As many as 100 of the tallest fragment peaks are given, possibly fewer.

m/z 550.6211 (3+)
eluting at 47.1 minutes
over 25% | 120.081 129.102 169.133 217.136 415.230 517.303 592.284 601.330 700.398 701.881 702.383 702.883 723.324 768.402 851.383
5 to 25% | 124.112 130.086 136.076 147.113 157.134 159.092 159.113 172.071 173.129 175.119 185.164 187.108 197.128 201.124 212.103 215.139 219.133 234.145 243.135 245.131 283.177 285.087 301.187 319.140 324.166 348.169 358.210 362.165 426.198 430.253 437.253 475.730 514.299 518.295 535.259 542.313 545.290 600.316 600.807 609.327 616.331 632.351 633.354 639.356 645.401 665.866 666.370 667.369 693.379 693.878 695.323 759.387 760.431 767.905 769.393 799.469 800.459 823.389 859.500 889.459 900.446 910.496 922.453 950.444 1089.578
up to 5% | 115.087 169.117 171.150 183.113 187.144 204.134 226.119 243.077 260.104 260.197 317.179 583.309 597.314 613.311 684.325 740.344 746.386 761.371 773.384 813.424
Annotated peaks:
m/z 147.113: y1
m/z 204.134: y2
m/z 301.187: y3
m/z 358.210: y4
m/z 415.230: y5
m/z 514.299: y6
m/z 601.330: y7
m/z 700.398: y8
m/z 799.469: y9
m/z 535.259: b5
m/z 592.284: b6
m/z 723.324: b7
m/z 362.165: b7++
m/z 851.383: b8
m/z 426.198: b8++
m/z 950.444: b9
m/z 475.730: b9++
m/z 129.102: y1-H2O
m/z 130.086: y1-NH3
m/z 187.108: y2-NH3
m/z 283.177: y3-H2O
m/z 910.496: y10-NH3
m/z 823.389: a8
m/z 922.453: a9
m/z 212.103: internal-GGP
m/z 120.081: Imm-F
Proposed peptide: SRGSFGMQVVSVGGPGK
Confidence: 0.99
Modifications: none
Explained intensity: 35%
Cleavages seen: 12 of 16
From protein: Constitutive coactivator of PPAR-gamma-like protein 2 (Fam120c, Q8C3F2)
Residues the ladder does not order: S1-F5

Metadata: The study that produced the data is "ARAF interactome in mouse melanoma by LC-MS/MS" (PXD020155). The origin of the sample is Mus musculus. Experimental condition: strain: NRAS-mutated mouse melanoma cells; material: cultured melanoma cells; medium: HAM F-12 with 10% fetal bovine serum; extract: anti-ARAF immunoprecipitation, on-bead tryptic digest. Digestion was done with trypsin. Precursors were fragmented using HCD; instrument: Q Exactive HF-X.